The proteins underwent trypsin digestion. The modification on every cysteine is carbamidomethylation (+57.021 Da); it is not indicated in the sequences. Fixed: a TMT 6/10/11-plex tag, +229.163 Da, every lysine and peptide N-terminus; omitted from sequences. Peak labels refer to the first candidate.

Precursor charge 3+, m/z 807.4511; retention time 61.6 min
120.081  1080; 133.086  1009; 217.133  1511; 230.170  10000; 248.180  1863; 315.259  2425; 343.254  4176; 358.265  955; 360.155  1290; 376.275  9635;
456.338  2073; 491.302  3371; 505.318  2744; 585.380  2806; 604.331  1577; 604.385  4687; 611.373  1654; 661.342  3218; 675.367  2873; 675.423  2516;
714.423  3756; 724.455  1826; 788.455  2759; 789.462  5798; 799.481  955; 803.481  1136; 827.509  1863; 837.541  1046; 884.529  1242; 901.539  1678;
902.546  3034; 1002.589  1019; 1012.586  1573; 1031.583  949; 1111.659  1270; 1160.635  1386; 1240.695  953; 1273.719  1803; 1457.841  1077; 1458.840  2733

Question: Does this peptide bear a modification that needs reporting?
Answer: Yes. Reportable: oxidation on M3.

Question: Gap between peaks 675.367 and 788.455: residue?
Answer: A residue mass of 113.084, that of leucine or isoleucine (L/I), matches the observed gap of 113.088.

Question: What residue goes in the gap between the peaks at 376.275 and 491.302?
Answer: With a residue mass of 115.027, aspartate (D) matches the gap of 115.027.

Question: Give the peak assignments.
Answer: y1 (376.275), y2 (491.302), y3 (604.385), y4 (675.423), y5 (803.481), b4 (604.331), b5 (675.367), b6 (788.455), b7 (901.539), b8 (1002.589), b5-CH4SO (611.373), b6-CH4SO (724.455), b7-CH4SO (837.541), a2 (358.265), int. PFD (360.155), imm(F) (120.081), intact tag (230.170)

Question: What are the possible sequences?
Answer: GVM[Oxidation]AALLTPFDQQQALDK (90%)

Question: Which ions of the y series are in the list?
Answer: y1, y2, y3, y4 and y5.